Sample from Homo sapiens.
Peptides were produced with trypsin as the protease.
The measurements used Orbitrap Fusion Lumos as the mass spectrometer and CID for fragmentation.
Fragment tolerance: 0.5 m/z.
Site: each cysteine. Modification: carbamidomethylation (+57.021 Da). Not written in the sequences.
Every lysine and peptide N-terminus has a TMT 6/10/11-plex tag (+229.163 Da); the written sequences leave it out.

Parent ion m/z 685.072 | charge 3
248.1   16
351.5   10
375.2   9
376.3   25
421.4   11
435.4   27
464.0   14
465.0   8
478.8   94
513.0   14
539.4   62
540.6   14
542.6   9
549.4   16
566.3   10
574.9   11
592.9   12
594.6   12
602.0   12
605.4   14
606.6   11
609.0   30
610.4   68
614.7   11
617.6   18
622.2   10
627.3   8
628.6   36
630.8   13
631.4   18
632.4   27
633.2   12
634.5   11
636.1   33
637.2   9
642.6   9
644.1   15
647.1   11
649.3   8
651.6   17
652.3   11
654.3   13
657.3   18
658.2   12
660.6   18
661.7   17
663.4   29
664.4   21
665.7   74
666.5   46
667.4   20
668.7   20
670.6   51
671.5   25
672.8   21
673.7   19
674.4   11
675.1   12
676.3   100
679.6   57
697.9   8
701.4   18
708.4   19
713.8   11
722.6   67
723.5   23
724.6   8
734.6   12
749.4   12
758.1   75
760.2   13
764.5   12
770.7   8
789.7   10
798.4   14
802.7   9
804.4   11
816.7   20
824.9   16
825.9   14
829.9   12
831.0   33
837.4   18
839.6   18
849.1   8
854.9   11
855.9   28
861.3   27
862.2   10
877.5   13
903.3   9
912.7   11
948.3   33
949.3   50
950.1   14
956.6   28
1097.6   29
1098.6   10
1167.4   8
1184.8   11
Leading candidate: KNPASPYNLAYK 99%
PTMs: only the fixed ones
Formula: C87[13C]12H156N19[15N]3O24
Matched intensity: 36%
Backbone bonds with an ion: 9 of 11
Taxon: Homo sapiens
Measured neutral mass: 2052.194 Da
Peptide ends: one end was not made by the enzyme
Residues whose order the peaks leave open: K1-N2, P6-Y7
Annotation: b2^2 = 351.5; y1 = 376.3; b4^2 = 435.4; b5^2 = 478.8; y2 = 539.4; y7^2 = 549.4; y8^2 = 592.9; b7^2 = 609.0; y3 = 610.4; y9^2 = 628.6; b8^2 = 665.7; b2 = 701.4; b9^2 = 722.6; y4 = 723.5; y4+i = 724.6; b10^2 = 758.1; y5 = 837.4; b11^2 = 839.6; b5 = 956.6; y7 = 1097.6; y7+i = 1098.6; y8 = 1184.8